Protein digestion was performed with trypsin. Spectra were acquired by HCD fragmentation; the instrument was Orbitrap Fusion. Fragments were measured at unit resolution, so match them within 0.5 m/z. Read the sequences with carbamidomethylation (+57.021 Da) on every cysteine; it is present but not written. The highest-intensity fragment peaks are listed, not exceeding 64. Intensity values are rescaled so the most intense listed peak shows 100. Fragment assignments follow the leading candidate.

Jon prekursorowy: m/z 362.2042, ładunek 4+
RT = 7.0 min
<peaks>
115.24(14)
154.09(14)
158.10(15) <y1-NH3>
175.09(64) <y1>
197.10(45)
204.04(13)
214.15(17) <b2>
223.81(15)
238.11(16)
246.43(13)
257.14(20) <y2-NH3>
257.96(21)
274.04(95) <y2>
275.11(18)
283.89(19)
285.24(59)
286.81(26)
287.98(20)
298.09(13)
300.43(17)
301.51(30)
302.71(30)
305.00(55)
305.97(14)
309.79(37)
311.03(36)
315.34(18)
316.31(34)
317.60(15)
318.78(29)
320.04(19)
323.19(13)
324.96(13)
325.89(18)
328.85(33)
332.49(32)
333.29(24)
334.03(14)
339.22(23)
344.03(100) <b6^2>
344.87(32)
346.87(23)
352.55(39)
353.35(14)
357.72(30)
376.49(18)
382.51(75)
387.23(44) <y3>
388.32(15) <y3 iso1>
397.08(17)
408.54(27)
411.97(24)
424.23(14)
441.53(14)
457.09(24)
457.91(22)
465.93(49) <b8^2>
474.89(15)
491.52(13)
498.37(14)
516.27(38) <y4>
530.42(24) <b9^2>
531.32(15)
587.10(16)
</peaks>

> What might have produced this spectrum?
GRPYRGKDELVR
Probability: 99%

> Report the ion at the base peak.
The m/z 344.03 peak is b6^2, meaning the first 6 residues (GRPYRG), charge 2+.